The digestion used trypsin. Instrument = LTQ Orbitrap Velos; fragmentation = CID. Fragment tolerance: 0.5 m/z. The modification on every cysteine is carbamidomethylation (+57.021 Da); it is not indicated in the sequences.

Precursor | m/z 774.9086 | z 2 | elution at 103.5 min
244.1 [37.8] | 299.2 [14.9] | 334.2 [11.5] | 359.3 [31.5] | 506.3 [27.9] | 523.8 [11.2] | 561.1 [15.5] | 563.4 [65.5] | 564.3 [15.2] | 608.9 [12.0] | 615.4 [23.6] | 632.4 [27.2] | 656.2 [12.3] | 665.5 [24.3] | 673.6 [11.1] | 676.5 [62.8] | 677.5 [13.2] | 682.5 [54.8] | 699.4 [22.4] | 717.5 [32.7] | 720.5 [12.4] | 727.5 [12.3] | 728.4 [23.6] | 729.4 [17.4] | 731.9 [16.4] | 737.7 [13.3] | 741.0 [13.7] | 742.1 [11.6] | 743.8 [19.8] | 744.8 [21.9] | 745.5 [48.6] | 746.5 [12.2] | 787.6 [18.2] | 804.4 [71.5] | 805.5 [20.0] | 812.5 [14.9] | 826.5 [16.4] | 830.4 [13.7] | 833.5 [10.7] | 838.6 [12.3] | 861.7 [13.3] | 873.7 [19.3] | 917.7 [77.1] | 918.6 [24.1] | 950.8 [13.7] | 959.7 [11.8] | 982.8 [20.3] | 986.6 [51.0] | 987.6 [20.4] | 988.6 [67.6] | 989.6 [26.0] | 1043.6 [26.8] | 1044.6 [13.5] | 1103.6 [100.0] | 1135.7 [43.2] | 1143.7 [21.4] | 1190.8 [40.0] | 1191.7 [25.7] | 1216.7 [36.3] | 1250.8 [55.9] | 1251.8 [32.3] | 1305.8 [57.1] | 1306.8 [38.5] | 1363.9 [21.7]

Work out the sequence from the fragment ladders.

The precursor ion at m/z 774.9086 carries charge 2+, so its neutral mass is 1547.803 Da.

Starting from water plus a proton (19.018), the y series reads from the C-terminus:
y2 244.1: +225.1 = a gap that could be K/Q + P
y3 359.3: +115.2 = D
y4 506.3: +147.0 = F
y5 563.4: +57.1 = G
y6 676.5: +113.1 = L/I
y7 804.4: +127.9 = K/Q
y8 917.7: +113.3 = L/I
y9 988.6: +70.9 = A
y10 1135.7: +147.1 = F
y11 1250.8: +115.1 = D
y12 1363.9: +113.1 = L/I
Last y ion to whole peptide (MH+): 184.9 = a gap that could be A + N, or G + K/Q

b-ion ladder, read starting at the N-terminus, from a single proton (1.007):
b? 299.2: +298.2 = a gap that this step does not resolve
b? 632.4: +333.2 = a gap that could be F + W, or M(+15.99) + W
b? 745.5: +113.1 = L/I
b? 873.7: +128.2 = K/Q
b? 986.6: +112.9 = L/I
b? 1043.6: +57.0 = G
b? 1190.8: +147.2 = F
b? 1305.8: +115.0 = D
Last b ion to MH+ minus water: 225.0 = a gap that could be K/Q + P

These steps get as far as <gap 184.9>LDFAL(K/Q)LGFD<gap 225.1>, leaving the gaps open. Each L may be isoleucine.

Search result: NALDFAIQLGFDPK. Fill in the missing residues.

NA accounts for the 184.9 gap (calc. 185.080).
PK accounts for the 225.1 gap (calc. 225.148).
Calculated mass 1547.798 Da; observed 1547.803 Da.

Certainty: very strong
Peak identities: {"y2": 244.1, "b3": 299.2, "y3": 359.3, "y4": 506.3, "y5": 563.4, "y5+i": 564.3, "b6-NH3": 615.4, "b6": 632.4, "y6": 676.5, "y6+i": 677.5, "y12²⁺": 682.5, "b7-H2O": 727.5, "b7-NH3": 728.4, "b7": 745.5, "b7+i": 746.5, "y7": 804.4, "y7+i": 805.5, "b8": 873.7, "y8": 917.7, "y8+i": 918.6, "b9": 986.6, "b9+i": 987.6, "y9": 988.6, "y9+i": 989.6, "b10": 1043.6, "b10+i": 1044.6, "y10": 1135.7, "b11": 1190.8, "b11+i": 1191.7, "y11": 1250.8, "y11+i": 1251.8, "b12": 1305.8, "b12+i": 1306.8, "y12": 1363.9}